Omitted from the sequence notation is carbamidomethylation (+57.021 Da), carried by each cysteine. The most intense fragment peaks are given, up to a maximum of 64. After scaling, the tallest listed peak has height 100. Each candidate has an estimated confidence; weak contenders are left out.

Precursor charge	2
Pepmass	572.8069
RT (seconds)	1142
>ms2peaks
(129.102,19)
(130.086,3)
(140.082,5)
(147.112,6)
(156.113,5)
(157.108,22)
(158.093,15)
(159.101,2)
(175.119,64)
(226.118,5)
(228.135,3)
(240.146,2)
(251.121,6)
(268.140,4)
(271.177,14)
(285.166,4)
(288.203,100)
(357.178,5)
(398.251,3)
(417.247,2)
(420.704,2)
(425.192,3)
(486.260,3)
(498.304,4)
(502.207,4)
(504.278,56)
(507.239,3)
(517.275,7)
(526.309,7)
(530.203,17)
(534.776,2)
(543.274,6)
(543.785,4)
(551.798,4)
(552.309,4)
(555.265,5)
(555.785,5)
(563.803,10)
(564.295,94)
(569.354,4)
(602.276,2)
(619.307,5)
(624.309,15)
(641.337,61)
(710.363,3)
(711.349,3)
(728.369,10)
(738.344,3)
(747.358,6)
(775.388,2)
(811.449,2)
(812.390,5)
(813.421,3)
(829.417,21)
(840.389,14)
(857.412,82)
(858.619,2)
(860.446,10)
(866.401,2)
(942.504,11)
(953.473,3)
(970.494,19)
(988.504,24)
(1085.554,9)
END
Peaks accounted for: 288.203 (y2+); 564.295 (prec-NH3++); 857.412 (b7+); 175.119 (y1+); 641.337 (b5+); 504.278 (y4+); 988.504 (y8+); 157.108 (y1-H2O+); 829.417 (a7+); 970.494 (b8+); 624.309 (b5-NH3+); 158.093 (y1-NH3+); 271.177 (y2-NH3+); 840.389 (b7-NH3+); 942.504 (a8+); 860.446 (y7+); 563.803 (prec-H2O++); 728.369 (b6+); 526.309 (b4+); 747.358 (y6+); 357.178 (LQD internal); 619.307 (y5+); 268.140 (b2-NH3+); 285.166 (b2+); 953.473 (b8-NH3+); 398.251 (b3+); 710.363 (b6-H2O+); 711.349 (b6-NH3+); 602.276 (y5-NH3+); 417.247 (y3+)
Candidates:
1. RQLQDSELR | firm, 99%
Elemental formula: C46H81N17O17 | Precursor mass error: -0.3 ppm | Intensity explained: 81% | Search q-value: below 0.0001 | Source protein: B30.2/SPRY domain-containing protein (si:ch211-14a17.10, A0A8P4GA14) | Residues: 1229-1237 | Order not fixed by the main ion series: none

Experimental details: Sample organism: Dicentrarchus labrax. Recorded for this sample: material: blood serum. The protease used was trypsin. MS/MS acquired on Orbitrap Exploris 480.